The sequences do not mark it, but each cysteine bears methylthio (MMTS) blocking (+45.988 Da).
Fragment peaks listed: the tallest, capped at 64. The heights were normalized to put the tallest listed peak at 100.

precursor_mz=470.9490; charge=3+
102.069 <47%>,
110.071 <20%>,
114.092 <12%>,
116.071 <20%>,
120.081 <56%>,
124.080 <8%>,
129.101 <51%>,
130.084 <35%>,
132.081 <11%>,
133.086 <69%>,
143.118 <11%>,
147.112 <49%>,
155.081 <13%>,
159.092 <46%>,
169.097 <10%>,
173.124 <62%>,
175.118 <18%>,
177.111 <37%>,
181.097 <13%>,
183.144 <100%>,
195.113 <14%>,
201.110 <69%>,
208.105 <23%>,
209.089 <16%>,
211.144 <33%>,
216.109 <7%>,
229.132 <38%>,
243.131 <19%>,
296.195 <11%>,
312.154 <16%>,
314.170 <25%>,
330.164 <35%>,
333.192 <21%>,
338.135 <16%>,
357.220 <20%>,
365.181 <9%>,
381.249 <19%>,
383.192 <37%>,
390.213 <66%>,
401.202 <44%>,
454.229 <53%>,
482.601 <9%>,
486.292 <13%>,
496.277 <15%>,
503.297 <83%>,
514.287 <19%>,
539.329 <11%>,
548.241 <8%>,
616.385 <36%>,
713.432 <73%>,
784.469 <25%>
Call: ISLEAIAPILGWK
ID confidence: very high, 98%
Modified residues: none; Elemental formula: C68H111N15O17; Calculated mass: 1409.8282 Da; Mass error: -2.2 ppm; Bond coverage: 8 of 12; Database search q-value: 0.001; Neutral mass: 1409.825 Da
Fragment matches:
m/z 129.101: y1-H2O
m/z 130.084: y1-NH3
m/z 147.112: y1
m/z 159.092: imm. W
m/z 296.195: b3-H2O
m/z 312.154: internal-SLE-H2O
m/z 314.170: internal-LEA
m/z 330.164: internal-SLE
m/z 333.192: y2
m/z 357.220: y6 2+
m/z 381.249: internal-PILG
m/z 390.213: y3
m/z 401.202: internal-SLEA
m/z 486.292: a5
m/z 496.277: b5-H2O
m/z 503.297: y4
m/z 514.287: b5
m/z 616.385: y5
m/z 713.432: y6
m/z 784.469: y7

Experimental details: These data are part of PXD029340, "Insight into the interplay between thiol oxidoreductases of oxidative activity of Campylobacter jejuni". The sample comes from Campylobacter jejuni subsp. jejuni 81116. Periplasmic extracts (TSE osmotic shock), TCA precipitation, TCEP reduction, MMTS blocking, trypsin digestion, Oasis SPE; nanoAcquity UPLC BEH C18 (160 min ACN gradient) coupled to Q Exactive; pooled samples also measured in three m/z ranges. Sample conditions: strain: 81116; genome: CP000814; material: cells; extract: periplasmic proteins (osmotic shock, TCA precipitation); medium: BHI with 5% fetal bovine serum; time: 16-18 h; setting: microaerobic, 37 °C. Cleavage enzyme: trypsin. Spectrometer: Q Exactive.